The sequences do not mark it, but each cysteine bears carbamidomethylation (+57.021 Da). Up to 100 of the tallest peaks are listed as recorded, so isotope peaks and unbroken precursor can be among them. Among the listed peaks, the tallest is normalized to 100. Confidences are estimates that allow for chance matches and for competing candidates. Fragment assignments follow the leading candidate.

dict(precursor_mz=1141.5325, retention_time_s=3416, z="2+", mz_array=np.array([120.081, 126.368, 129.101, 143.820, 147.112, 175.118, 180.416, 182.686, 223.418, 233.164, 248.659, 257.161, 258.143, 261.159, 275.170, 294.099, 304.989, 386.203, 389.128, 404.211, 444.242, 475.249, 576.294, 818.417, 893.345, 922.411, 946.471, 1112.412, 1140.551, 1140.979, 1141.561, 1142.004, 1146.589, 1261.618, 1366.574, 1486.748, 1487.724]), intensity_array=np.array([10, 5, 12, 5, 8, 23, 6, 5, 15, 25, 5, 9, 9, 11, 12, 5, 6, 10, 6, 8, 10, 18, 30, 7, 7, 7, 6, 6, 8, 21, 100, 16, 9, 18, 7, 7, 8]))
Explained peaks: y1 +K = 147.11, y2 +Q = 275.17, y3 +E = 404.21, y4 +A = 475.25, y5 +T = 576.29, y7 +EL = 818.42, y8 +Q = 946.47, y10 +SL = 1146.59, y11 +D = 1261.62, b2 +FL = 261.16, b8 = 893.35, y1-H2O = 129.10, y2-H2O = 257.16, y2-NH3 = 258.14, y3-H2O = 386.20, y13-H2O = 1486.75, y13-NH3 = 1487.72, a2 = 233.16, internal-GSDE = 389.13, internal-KDSL = 444.24, imm. F = 120.08
Rank 1: FLGSDEEDKDSLQELTAEQK, probability 99%
Formula: C96H152N24O40
Precursor mass error: -4.1 ppm
Explained intensity: 50%
Bond coverage: 11 of 19
Measured neutral mass: 2281.050 Da
Residues the ladder does not order: F1-L2, G3-D8, S11-L12, E14-L15

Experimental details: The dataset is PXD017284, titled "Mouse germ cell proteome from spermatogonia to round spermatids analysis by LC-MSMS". The sample was sourced from Mus musculus. Experimental condition: material: male germ cells; fraction: fraction 1. The sample was digested using trypsin. Fragment spectra were generated by HCD and measured on Q Exactive HF.